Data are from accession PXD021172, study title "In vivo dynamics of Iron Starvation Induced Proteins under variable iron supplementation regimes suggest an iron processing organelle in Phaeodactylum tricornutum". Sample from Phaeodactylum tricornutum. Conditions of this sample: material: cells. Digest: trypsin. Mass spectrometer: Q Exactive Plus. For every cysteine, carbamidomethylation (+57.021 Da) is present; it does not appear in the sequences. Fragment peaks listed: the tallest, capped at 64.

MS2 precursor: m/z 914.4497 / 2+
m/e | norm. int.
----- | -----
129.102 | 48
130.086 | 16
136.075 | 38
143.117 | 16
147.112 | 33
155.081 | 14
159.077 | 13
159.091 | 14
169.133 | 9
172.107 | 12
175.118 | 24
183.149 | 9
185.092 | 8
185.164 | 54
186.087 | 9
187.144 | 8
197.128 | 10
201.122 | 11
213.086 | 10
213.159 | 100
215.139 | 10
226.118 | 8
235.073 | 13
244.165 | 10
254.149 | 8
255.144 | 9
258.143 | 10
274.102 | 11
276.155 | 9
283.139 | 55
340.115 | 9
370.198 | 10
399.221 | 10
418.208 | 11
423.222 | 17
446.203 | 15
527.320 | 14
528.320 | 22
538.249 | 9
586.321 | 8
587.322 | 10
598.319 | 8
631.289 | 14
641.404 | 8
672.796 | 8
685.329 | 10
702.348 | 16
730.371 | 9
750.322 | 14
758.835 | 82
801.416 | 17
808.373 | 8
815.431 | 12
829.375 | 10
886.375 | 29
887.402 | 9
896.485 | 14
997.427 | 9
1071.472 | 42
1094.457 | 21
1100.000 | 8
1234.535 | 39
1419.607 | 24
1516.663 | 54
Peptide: LVVPGQYGQGGSFDFEK (99%)
Error: +0.5 ppm
Share of listed intensity explained: 62%
Bonds covered: 10 of 16
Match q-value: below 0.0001
Protein: Ribonucleoside-diphosphate reductase (PHATRDRAFT_42726, B7FPB6)
Position in protein: 456-472
Neutral mass: 1826.885 Da
Ion assignments: {"129.102": "y1-H2O", "130.086": "y1-NH3", "136.075": "Y immonium", "147.112": "y1", "155.081": "internal PG", "169.133": "internal VP-CO", "185.164": "a2", "186.087": "internal GQ", "197.128": "internal VP", "213.159": "b2", "254.149": "internal VPG", "258.143": "y2-H2O", "276.155": "y2", "283.139": "internal PGQ", "423.222": "y3", "446.203": "internal PGQY", "538.249": "y4", "672.796": "y12-H2O 2+", "750.322": "y14-NH3 2+", "758.835": "y14 2+", "808.373": "y15 2+", "829.375": "y7", "997.427": "y9-NH3", "1071.472": "y10", "1234.535": "y11", "1419.607": "y13", "1516.663": "y14"}